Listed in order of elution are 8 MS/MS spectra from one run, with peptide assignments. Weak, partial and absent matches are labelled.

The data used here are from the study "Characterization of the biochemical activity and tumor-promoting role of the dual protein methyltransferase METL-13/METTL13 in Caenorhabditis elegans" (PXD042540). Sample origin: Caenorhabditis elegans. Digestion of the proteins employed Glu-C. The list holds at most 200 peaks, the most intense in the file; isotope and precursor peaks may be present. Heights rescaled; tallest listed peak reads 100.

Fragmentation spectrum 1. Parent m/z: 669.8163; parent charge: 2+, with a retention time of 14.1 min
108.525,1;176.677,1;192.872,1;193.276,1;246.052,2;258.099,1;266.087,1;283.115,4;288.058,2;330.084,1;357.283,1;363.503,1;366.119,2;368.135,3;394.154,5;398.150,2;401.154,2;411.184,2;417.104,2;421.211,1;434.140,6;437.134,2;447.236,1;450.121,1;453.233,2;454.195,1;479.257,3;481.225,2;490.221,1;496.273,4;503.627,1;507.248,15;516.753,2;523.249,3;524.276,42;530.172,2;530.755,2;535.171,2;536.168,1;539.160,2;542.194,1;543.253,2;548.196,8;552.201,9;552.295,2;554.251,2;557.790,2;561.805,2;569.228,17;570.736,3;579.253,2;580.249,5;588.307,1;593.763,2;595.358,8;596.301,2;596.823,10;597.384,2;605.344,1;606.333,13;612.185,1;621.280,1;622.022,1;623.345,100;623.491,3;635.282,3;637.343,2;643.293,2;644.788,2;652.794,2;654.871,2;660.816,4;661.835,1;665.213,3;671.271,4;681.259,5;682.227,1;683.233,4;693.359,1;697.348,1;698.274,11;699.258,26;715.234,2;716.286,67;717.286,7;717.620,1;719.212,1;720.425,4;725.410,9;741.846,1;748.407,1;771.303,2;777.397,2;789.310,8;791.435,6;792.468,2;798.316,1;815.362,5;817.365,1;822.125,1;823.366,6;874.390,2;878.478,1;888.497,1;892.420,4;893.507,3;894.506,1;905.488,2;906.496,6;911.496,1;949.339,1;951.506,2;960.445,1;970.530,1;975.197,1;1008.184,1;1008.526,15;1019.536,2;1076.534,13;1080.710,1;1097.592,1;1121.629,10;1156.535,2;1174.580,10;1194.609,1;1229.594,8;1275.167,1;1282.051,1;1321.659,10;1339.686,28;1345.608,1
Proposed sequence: [+26.0157]-QQQIVPANNGDE [90%]
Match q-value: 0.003; Order taken from the database: Q1-I4, P6-A7, D11-E12
Peak labels:
m/z 507.248: b4-NH3
m/z 524.276: b4
m/z 548.196: y5
m/z 595.358: a5
m/z 605.344: b5-H2O
m/z 606.333: b5-NH3
m/z 623.345: b5
m/z 660.816: precursor-H2O²⁺
m/z 698.274: y7-H2O
m/z 699.258: y7-NH3
m/z 716.286: y7
m/z 717.286: y7 iso1
m/z 791.435: b7
m/z 798.316: y8-NH3
m/z 815.362: y8
m/z 905.488: b8
m/z 1019.536: b9
m/z 1076.534: b10

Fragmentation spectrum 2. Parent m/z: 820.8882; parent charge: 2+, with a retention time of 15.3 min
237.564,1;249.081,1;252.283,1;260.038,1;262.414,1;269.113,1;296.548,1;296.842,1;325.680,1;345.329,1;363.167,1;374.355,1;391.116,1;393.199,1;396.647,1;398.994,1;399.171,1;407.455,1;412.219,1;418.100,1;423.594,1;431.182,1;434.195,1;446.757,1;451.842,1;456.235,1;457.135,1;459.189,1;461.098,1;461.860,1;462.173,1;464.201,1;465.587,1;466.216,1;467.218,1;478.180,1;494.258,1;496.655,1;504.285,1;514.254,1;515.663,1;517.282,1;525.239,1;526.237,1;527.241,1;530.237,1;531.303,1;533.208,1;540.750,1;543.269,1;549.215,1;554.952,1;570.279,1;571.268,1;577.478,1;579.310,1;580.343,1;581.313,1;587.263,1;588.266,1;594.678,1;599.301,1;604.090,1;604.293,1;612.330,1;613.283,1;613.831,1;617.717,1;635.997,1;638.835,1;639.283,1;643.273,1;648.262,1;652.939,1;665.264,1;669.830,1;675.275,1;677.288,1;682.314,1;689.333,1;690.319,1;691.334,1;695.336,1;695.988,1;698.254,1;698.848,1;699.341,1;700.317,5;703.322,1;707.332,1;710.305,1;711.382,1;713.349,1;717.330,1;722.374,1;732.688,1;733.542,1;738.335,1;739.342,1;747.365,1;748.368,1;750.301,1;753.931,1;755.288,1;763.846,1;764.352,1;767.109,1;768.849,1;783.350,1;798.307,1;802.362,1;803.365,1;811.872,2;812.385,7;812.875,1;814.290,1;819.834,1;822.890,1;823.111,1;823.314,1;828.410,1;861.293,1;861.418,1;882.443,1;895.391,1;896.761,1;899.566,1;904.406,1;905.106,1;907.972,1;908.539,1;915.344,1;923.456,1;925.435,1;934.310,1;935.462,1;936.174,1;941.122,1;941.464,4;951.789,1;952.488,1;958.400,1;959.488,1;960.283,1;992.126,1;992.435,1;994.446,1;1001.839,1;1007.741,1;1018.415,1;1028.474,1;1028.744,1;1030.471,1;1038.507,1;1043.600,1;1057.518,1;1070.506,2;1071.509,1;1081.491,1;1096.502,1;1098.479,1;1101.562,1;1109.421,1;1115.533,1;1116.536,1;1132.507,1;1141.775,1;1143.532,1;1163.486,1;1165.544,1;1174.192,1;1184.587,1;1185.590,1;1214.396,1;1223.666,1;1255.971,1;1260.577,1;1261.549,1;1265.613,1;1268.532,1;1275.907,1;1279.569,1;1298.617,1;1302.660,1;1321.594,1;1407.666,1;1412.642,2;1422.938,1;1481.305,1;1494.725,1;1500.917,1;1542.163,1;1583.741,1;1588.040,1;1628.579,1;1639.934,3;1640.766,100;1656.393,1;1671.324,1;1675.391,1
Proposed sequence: IDN[+0.9840]NIEQISSYKSE [45%]; else IDNN[+0.9840]IEQISSYKSE [40%]
Same sequence; the site is what is uncertain.
Peak labels, assuming the first:
m/z 571.268: b5
m/z 613.283: y5
m/z 682.314: b6-H2O
m/z 695.336: b12-NH3²⁺
m/z 700.317: b6
m/z 747.365: b13²⁺
m/z 764.352: y13²⁺
m/z 812.385: precursor-NH3²⁺
m/z 923.456: b8-H2O
m/z 941.464: b8
m/z 1070.506: y9
m/z 1071.509: y9 iso1
m/z 1115.533: b10
m/z 1116.536: b10 iso1
m/z 1260.577: b11-H2O
m/z 1261.549: b11-NH3
m/z 1412.642: y12
m/z 1640.766: precursor

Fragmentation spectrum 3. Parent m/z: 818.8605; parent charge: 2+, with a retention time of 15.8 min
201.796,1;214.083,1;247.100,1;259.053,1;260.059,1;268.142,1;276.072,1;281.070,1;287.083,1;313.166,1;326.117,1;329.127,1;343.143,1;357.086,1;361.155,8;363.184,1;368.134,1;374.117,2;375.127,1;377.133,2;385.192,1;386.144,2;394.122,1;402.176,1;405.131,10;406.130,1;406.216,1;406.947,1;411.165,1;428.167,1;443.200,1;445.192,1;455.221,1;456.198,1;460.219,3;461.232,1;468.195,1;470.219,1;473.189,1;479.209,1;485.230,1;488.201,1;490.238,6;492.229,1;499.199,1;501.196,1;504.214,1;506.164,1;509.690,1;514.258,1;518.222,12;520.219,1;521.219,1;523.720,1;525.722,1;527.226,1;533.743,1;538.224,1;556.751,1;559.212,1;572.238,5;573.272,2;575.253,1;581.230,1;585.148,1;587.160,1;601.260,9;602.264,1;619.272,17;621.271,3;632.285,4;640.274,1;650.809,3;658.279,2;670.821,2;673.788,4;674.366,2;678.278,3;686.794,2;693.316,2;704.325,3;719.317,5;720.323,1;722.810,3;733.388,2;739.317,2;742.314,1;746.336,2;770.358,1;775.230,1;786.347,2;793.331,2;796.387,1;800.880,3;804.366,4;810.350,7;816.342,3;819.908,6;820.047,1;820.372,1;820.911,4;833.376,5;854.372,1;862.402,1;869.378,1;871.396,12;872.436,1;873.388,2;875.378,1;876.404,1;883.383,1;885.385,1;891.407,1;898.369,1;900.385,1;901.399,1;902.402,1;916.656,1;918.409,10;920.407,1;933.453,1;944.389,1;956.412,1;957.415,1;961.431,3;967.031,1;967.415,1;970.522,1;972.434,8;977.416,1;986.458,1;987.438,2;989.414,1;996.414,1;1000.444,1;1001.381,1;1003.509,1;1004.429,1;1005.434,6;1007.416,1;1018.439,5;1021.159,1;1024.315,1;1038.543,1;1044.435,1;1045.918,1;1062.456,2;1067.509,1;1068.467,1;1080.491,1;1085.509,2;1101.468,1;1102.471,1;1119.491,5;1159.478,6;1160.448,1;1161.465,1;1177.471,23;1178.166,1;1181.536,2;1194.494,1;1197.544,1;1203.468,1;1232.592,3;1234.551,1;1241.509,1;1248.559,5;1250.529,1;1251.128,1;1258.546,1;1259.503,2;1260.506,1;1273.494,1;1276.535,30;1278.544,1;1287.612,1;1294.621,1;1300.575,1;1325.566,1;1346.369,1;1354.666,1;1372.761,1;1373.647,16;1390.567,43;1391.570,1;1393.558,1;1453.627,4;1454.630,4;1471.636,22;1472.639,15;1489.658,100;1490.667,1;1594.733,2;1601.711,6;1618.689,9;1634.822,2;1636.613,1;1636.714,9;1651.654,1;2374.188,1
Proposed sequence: [+42.0106]-M[+15.9949]SQLTGQNSGDVNVE [60%]
Peak labels:
m/z 501.196: b4-NH3
m/z 518.222: b4
m/z 601.260: b5-H2O
m/z 602.264: b5-H2O iso1
m/z 619.272: b5
m/z 632.285: y6
m/z 658.279: b6-H2O
m/z 719.317: y7
m/z 720.323: y7 iso1
m/z 786.347: b7-H2O
m/z 804.366: b7
m/z 810.350: precursor-NH3²⁺
m/z 816.342: y8-NH3
m/z 833.376: y8
m/z 900.385: b8-H2O
m/z 918.409: b8
m/z 944.389: y9-NH3
m/z 961.431: y9
m/z 987.438: b9-H2O
m/z 1000.444: y10-H2O
m/z 1005.434: b9
m/z 1018.439: y10
m/z 1044.435: b10-H2O
m/z 1062.456: b10
m/z 1101.468: y11-H2O
m/z 1102.471: y11-H2O iso1
m/z 1119.491: y11
m/z 1159.478: b11-H2O
m/z 1160.448: b11-NH3
m/z 1177.471: b11
m/z 1232.592: y12
m/z 1248.559: a12
m/z 1258.546: b12-H2O
m/z 1259.503: b12-NH3
m/z 1260.506: b12-NH3 iso1
m/z 1276.535: b12
m/z 1390.567: b13
m/z 1391.570: b13 iso1
m/z 1471.636: b14-H2O
m/z 1472.639: b14-H2O iso1
m/z 1489.658: b14
m/z 1490.667: b14 iso1
m/z 1636.714: precursor

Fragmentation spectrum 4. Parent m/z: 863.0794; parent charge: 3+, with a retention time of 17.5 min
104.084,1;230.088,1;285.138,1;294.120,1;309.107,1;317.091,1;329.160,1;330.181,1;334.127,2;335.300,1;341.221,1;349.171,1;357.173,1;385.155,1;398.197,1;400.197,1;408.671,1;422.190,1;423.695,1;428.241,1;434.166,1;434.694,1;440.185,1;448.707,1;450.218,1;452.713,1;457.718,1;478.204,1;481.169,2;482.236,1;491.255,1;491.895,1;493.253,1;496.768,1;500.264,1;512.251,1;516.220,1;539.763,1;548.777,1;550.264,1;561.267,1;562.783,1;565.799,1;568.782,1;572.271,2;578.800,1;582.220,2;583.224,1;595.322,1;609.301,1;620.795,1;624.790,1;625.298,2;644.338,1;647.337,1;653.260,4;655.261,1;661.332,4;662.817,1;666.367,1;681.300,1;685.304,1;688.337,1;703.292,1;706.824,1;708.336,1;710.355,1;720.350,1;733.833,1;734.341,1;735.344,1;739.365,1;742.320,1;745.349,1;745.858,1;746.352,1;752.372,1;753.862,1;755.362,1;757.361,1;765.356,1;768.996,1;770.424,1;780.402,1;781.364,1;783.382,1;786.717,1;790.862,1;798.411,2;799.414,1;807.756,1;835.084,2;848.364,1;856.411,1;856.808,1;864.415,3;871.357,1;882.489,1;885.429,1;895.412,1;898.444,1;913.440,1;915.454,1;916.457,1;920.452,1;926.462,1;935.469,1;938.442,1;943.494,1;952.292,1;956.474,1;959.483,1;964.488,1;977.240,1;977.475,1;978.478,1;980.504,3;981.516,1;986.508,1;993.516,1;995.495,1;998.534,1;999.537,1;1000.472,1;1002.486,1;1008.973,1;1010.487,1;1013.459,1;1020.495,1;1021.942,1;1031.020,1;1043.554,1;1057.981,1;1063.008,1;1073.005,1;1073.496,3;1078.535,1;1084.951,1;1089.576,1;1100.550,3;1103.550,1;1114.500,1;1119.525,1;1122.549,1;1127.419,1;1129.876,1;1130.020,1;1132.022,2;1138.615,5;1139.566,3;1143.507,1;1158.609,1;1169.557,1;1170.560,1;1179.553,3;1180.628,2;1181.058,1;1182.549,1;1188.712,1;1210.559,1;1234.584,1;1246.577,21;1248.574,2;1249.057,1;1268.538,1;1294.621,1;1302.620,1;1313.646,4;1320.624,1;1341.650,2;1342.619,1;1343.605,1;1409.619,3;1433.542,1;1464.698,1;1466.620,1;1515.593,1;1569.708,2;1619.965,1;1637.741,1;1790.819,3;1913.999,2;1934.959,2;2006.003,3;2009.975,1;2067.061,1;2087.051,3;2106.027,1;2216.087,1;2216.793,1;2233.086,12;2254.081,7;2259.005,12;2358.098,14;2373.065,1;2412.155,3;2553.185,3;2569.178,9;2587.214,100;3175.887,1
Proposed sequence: unassigned

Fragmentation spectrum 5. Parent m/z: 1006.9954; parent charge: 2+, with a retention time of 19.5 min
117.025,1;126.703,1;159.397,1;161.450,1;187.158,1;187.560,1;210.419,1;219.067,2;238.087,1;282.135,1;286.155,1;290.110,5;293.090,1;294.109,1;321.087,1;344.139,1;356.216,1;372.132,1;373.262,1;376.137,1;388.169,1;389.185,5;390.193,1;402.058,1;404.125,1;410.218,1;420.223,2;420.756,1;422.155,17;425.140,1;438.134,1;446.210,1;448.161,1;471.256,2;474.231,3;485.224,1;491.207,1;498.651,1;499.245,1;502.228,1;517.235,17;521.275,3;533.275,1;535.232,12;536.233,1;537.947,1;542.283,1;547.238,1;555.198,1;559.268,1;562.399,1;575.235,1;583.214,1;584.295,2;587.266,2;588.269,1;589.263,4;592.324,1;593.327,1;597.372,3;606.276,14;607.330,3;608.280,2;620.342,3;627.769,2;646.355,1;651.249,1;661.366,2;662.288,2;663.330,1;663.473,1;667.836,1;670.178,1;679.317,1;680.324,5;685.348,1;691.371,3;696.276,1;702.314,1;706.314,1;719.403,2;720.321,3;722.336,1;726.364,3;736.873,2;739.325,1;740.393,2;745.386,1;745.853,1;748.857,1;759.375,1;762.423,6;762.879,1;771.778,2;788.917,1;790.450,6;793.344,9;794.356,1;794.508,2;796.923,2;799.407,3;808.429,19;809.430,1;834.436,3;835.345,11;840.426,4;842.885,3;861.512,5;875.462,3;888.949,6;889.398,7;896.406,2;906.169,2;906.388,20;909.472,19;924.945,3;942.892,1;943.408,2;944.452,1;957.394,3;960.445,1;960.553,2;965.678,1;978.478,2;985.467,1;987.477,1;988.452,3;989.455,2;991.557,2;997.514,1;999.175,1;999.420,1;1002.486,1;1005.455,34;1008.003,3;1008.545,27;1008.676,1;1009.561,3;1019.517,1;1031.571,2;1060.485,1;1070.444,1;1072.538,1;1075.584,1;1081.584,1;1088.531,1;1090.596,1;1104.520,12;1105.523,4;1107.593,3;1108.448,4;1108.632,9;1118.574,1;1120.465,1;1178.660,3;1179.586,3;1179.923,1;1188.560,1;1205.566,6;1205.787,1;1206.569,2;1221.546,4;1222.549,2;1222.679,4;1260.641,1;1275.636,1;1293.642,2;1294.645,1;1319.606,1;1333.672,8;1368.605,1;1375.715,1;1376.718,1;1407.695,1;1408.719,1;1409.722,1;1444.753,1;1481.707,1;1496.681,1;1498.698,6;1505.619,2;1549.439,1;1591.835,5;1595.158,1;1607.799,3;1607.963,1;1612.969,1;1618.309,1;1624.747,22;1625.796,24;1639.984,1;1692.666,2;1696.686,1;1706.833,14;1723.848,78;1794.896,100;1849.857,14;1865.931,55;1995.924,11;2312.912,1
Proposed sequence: [+42.0106]-DYTLANDAVVTKYQVAAE [90%]
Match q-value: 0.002; Order taken from the database: D1-T3, Q14-V15
Peak labels:
m/z 420.223: KYQ internal
m/z 422.155: b3
m/z 499.245: y5-H2O
m/z 517.235: b4-H2O
m/z 521.275: TKYQ internal
m/z 535.232: b4
m/z 536.233: b4 iso1
m/z 606.276: b5
m/z 680.324: y6
m/z 702.314: b6-H2O
m/z 720.321: b6
m/z 748.857: b13²⁺
m/z 808.429: y7
m/z 809.430: y7 iso1
m/z 835.345: b7
m/z 888.949: b16-H2O²⁺
m/z 906.388: b8
m/z 909.472: y8
m/z 924.945: b17-NH3²⁺
m/z 1104.520: b10
m/z 1105.523: b10 iso1
m/z 1107.593: y10
m/z 1178.660: y11
m/z 1188.560: b11-NH3
m/z 1205.566: b11
m/z 1206.569: b11 iso1
m/z 1275.636: y12-H2O
m/z 1333.672: b12
m/z 1407.695: y13
m/z 1591.835: y15
m/z 1706.833: b15-NH3
m/z 1723.848: b15
m/z 1794.896: b16
m/z 1865.931: b17

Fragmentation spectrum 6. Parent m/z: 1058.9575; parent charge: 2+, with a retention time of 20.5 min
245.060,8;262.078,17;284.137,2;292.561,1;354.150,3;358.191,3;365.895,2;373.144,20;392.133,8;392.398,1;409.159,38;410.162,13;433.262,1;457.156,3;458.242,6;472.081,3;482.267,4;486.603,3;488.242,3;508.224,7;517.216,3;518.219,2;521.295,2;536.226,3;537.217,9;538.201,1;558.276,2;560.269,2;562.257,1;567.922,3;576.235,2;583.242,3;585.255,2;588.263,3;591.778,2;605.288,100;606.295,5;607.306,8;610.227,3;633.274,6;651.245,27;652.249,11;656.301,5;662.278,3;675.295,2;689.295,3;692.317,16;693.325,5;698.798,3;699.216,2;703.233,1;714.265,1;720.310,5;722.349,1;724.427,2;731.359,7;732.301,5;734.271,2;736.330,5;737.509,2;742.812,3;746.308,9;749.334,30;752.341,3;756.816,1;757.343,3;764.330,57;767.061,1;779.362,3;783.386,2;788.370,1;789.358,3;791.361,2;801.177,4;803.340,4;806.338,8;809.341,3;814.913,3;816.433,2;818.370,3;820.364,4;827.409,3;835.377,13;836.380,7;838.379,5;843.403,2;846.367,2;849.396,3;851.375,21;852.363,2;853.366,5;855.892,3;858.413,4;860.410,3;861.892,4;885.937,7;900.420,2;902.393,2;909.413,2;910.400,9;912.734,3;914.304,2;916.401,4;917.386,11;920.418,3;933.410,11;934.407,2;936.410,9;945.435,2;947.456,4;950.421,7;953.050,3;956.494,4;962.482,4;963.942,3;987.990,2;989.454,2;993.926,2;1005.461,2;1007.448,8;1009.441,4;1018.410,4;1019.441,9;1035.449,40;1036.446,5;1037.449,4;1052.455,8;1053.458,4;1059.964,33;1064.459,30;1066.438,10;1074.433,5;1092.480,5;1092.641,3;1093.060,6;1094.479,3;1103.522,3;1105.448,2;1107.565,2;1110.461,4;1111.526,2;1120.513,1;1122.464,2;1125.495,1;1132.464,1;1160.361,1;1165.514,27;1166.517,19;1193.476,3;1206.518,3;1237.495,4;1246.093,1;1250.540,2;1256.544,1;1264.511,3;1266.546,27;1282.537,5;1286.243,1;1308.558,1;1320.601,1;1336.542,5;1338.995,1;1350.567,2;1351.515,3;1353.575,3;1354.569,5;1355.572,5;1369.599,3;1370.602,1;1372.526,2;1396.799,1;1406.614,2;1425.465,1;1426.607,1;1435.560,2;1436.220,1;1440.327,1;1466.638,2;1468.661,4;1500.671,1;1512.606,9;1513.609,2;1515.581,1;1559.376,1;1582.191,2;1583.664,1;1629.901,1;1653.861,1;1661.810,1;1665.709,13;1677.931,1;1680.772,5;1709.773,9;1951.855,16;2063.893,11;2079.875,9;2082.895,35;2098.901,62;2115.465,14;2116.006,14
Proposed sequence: [+42.0106]-AMQYDLSTTGGNSGSPVFNE [60%]
Peak labels:
m/z 536.226: b4
m/z 588.263: y5-NH3
m/z 605.288: y5
m/z 606.295: y5 iso1
m/z 651.245: b5
m/z 652.249: b5 iso1
m/z 675.295: y6-NH3
m/z 692.317: y6
m/z 693.325: y6 iso1
m/z 736.330: a6
m/z 746.308: b6-H2O
m/z 749.334: y7
m/z 764.330: b6
m/z 818.370: y8-H2O
m/z 851.375: b7
m/z 933.410: y9-NH3
m/z 934.407: y9-NH3 iso1
m/z 950.421: y9
m/z 1007.448: y10
m/z 1035.449: b9-H2O
m/z 1036.446: b9-H2O iso1
m/z 1037.449: b9-H2O iso2
m/z 1064.459: y11
m/z 1092.480: b10-H2O
m/z 1110.461: b10
m/z 1165.514: y12
m/z 1166.517: y12 iso1
m/z 1264.511: b12-NH3
m/z 1266.546: y13
m/z 1336.542: y14-NH3
m/z 1350.567: b13-H2O
m/z 1351.515: b13-NH3
m/z 1353.575: y14
m/z 1354.569: y14 iso1
m/z 1355.572: y14 iso2
m/z 1512.606: b15
m/z 1513.609: b15 iso1
m/z 1951.855: b19-H2O

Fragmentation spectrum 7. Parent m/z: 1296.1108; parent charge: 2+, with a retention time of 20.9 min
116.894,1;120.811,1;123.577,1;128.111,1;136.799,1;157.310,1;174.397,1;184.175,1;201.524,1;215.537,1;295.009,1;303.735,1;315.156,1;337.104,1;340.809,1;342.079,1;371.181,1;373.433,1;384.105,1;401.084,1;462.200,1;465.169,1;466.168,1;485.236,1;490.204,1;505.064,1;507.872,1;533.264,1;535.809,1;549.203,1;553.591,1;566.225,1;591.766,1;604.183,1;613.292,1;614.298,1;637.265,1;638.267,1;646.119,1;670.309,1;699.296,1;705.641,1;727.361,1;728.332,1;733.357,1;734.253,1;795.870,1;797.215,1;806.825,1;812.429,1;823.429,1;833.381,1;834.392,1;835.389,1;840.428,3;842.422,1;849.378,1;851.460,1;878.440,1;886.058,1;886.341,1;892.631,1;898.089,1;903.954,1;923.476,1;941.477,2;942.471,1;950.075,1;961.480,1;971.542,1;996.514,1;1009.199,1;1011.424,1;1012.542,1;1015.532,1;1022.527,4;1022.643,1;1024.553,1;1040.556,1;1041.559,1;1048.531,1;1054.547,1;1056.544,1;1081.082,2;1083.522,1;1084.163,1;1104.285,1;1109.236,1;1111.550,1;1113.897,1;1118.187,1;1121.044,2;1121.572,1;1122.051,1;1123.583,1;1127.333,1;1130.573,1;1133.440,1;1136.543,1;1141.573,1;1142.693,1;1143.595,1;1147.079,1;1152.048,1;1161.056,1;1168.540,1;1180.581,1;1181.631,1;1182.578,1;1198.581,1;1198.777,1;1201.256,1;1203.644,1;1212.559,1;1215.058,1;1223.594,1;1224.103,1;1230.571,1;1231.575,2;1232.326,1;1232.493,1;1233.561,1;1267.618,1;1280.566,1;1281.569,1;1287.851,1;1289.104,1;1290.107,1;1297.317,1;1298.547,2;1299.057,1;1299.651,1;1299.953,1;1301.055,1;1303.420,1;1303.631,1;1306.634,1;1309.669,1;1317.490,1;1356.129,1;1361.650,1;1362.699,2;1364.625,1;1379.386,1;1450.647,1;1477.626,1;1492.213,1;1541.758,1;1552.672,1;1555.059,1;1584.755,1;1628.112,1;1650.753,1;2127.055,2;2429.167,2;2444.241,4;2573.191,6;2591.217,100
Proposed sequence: [+42.0106]-TQVNQNITVTGYPGDKPVATMWE [35%]
Peak labels:
m/z 485.236: b4
m/z 566.225: y4
m/z 613.292: b5
m/z 614.298: b5 iso1
m/z 637.265: y5
m/z 638.267: y5 iso1
m/z 812.429: a7
m/z 833.381: y7
m/z 840.428: b7
m/z 923.476: b8-H2O
m/z 941.477: b8
m/z 961.480: y8
m/z 1022.527: b9-H2O
m/z 1040.556: b9
m/z 1041.559: b9 iso1
m/z 1121.044: b21-NH3²⁺
m/z 1123.583: b10-H2O
m/z 1141.573: b10
m/z 1152.048: y21-NH3²⁺
m/z 1180.581: b11-H2O
m/z 1212.559: y11-H2O
m/z 1230.571: y11
m/z 1231.575: y11 iso1
m/z 2127.055: b20
m/z 2444.241: b22

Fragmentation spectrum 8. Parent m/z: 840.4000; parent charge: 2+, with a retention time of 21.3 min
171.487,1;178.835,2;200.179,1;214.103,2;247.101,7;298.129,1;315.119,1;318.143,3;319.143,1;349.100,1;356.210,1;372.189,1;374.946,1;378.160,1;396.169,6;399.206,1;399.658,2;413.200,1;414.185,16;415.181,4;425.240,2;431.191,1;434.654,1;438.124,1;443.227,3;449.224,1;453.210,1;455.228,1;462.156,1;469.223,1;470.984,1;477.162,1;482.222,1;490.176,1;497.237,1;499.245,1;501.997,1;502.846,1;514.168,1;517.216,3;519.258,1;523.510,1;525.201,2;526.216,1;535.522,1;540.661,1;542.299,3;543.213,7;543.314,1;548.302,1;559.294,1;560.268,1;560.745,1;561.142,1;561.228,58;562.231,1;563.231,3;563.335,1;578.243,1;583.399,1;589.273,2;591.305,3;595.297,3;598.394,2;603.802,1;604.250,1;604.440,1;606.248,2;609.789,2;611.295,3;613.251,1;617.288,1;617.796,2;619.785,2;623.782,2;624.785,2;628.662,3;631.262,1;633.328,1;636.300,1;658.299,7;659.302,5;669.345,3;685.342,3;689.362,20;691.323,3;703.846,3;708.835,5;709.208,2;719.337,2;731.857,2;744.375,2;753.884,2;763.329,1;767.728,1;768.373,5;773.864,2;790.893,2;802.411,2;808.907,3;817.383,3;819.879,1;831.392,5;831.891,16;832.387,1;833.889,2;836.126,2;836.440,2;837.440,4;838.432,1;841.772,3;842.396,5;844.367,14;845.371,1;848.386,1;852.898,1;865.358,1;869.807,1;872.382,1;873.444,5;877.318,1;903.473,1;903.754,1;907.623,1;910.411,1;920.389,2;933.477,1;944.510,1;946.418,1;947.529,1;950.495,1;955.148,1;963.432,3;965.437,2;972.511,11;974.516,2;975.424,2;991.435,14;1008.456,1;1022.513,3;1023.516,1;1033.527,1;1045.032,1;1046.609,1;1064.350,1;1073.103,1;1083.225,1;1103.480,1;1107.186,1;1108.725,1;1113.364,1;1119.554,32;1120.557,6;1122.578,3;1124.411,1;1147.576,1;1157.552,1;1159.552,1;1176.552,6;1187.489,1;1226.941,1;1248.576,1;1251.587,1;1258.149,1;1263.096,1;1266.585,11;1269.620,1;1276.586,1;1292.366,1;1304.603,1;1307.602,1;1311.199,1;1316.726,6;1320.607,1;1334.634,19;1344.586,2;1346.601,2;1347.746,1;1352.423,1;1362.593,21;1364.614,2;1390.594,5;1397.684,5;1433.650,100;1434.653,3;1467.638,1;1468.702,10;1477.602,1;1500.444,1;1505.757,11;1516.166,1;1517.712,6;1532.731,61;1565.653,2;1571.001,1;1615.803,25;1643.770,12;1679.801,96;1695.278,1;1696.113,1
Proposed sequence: [+26.0157]-VSSNM[+15.9949]PWFKGWAVE [90%]
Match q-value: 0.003; Order taken from the database: V1-N4, W11-A12
Peak labels:
m/z 497.237: b5-CH4SO
m/z 543.213: b5-H2O
m/z 560.268: b9²⁺
m/z 561.228: b5
m/z 562.231: b5 iso1
m/z 578.243: M[+15.9949]PWF internal
m/z 658.299: b6
m/z 659.302: b6 iso1
m/z 689.362: y6
m/z 708.835: b12-NH3²⁺
m/z 831.392: precursor-H2O²⁺
m/z 831.891: precursor-NH3²⁺
m/z 832.387: precursor-NH3²⁺ iso1
m/z 836.440: y7
m/z 844.367: b7
m/z 845.371: b7 iso1
m/z 991.435: b8
m/z 1022.513: y8
m/z 1023.516: y8 iso1
m/z 1119.554: y9
m/z 1120.557: y9 iso1
m/z 1176.552: b10
m/z 1248.576: y10-H2O
m/z 1266.585: y10
m/z 1433.650: b12
m/z 1434.653: b12 iso1
m/z 1532.731: b13